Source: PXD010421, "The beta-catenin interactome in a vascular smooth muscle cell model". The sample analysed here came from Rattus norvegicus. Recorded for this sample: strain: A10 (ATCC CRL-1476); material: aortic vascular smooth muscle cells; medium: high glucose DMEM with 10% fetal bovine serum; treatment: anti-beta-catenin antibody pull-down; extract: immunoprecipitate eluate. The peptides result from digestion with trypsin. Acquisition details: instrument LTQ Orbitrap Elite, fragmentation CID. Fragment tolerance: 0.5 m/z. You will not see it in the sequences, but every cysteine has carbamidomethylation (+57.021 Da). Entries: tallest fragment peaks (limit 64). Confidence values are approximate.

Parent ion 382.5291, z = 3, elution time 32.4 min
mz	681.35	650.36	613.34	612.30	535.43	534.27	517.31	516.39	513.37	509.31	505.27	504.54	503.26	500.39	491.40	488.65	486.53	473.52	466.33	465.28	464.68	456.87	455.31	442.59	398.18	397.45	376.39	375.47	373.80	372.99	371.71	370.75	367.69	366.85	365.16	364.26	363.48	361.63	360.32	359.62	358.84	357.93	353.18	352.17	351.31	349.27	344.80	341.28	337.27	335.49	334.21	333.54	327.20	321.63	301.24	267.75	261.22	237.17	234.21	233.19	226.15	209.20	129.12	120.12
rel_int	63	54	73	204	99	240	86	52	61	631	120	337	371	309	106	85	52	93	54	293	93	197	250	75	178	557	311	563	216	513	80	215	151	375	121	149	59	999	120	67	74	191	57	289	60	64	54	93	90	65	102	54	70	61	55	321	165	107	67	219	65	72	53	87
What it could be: {"HVDLFHYSK": 0.99}
PTMs: none; Mass error: -0.9 ppm; Matched intensity: 39%; Cleavages seen: 8 of 8; Protein match: Procollagen-lysine,2-oxoglutarate 5-dioxygenase 1 (Plod1, Q63321); Position in protein: 469-477; Organism: Rattus norvegicus; Measured neutral mass: 1144.565 Da; Order taken from the database: none
Fragment matches: imm. F 120.12, y1-H2O 129.12, a2 209.20, b4²⁺ 233.19, b2 237.17, y4²⁺ 267.75, b3-H2O or b8³⁺ 334.21, y5²⁺ 341.28, b3 352.17, b3 13C 353.18, b6²⁺ 375.47, y6²⁺ 398.18, y7²⁺ 455.31, b7²⁺ 456.87, b4 465.28, b4 13C 466.33, b8-H2O²⁺ 491.40, b8²⁺ 500.39, y8²⁺ 504.54, y4 534.27, y4 13C 535.43, b5 612.30, b5 13C 613.34, y5 681.35